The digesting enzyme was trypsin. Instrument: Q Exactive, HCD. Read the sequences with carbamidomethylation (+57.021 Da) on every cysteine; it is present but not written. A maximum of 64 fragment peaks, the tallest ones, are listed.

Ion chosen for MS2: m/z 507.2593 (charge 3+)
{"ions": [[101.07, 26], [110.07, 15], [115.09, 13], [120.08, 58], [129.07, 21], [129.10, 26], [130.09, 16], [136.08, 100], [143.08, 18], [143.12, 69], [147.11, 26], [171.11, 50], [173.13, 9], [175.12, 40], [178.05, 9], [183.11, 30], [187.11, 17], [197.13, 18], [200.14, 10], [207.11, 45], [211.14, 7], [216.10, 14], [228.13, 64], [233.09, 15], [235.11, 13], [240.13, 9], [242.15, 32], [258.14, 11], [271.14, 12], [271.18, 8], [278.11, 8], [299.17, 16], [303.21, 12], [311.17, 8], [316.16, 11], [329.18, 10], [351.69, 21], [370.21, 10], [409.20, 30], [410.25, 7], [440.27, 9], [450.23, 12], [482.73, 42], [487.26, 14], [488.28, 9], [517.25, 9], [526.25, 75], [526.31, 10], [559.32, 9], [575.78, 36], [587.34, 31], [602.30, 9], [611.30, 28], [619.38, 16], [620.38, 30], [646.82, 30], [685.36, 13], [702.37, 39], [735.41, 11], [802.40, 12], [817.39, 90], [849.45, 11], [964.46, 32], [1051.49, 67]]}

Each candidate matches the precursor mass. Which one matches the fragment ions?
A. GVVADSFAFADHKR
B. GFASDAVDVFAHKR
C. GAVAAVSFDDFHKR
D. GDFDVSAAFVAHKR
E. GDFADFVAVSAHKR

C

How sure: almost certain
Matched peaks:
- y(6), 817.39
- y(8)^2, 526.25
- internal AV-CO, 143.12
- y(8), 1051.49
- b(3), 228.13
- Imm-F, 120.08
- internal AV, 171.11
- internal SF-CO, 207.11
- y(7)^2, 482.73
- y(1), 175.12
- y(5), 702.37
- y(9)^2, 575.78
- y(7), 964.46
- internal AVA, 242.15
- y(4), 587.34
- y(6)^2, 409.20
- y(11)^2, 646.82
- y(10)^2, 611.30
- a(2), 101.07
- y(5)^2, 351.69
- b(2), 129.07
- internal AA, 143.08
- internal VS, 187.11
- b(4), 299.17
- Imm-H, 110.07
- internal AA-CO, 115.09
- internal SF, 235.11
- y(2), 303.21
- internal AVS, 258.14
- a(3), 200.14
- b(5), 370.21
- internal AAVS, 329.18
- y(3), 440.27
- y(10)-H2O^2, 602.30
- y(8)-H2O^2, 517.25
- internal AVS-H2O, 240.13
- a(4), 271.18